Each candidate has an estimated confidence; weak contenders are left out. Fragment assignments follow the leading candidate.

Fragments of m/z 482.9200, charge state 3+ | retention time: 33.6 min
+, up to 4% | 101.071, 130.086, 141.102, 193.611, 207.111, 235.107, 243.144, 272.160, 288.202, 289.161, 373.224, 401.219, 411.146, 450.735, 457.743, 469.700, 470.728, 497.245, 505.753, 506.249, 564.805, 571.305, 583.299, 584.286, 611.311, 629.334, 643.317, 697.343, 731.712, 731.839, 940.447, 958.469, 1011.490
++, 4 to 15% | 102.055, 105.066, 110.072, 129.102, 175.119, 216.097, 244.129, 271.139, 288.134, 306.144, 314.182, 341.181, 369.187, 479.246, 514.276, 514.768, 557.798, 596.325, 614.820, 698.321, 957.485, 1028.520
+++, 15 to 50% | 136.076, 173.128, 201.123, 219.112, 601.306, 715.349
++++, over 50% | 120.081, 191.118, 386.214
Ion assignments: 120.081 = imm. F; 386.214 = y3; 191.118 = a2; 715.349 = y6; 173.128 = int. SL-CO; 219.112 = b2; 601.306 = y5; 201.123 = int. SL; 514.276 = y4; 175.119 = y1; 1028.520 = y8; 514.768 = y8²⁺; 479.246 = y7²⁺; 957.485 = y7; 698.321 = y6-NH3; 216.097 = int. SQ; 369.187 = y3-NH3; 288.134 = b3-H2O; 314.182 = int. AK[GG]; 614.820 = y10²⁺; 306.144 = b3; 506.249 = y8-NH3²⁺; 697.343 = y6-H2O; 289.161 = y2; 193.611 = y3²⁺; 497.245 = y4-NH3; 1011.490 = y8-NH3; 401.219 = b4-H2O; 571.305 = y9²⁺; 235.107 = int. FS; 101.071 = imm. Q; 272.160 = int. SLA; 207.111 = int. FS-CO; 470.728 = y7-NH3²⁺; 583.299 = y5-H2O
Suggested sequence: AFSLAK[GG]NSQPNR
Match probability: 0.99
Chemical formula: C61H99N21O20 | Monoisotopic mass: 1445.7375 Da | Precursor mass error: +0.4 ppm | Explained intensity: 81% | Backbone bonds with an ion: 10 of 11 | Observed mass: 1445.738 Da | Order not fixed by the main ion series: A1-F2

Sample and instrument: The sample material stems from Mus musculus. The sample: material: macrophages; treatment: lipopolysaccharide; extract: K-ε-GG ubiquitin remnant peptide enrichment. Digested with trypsin. Mass spectrometer: Q Exactive. Fragmentation method: HCD.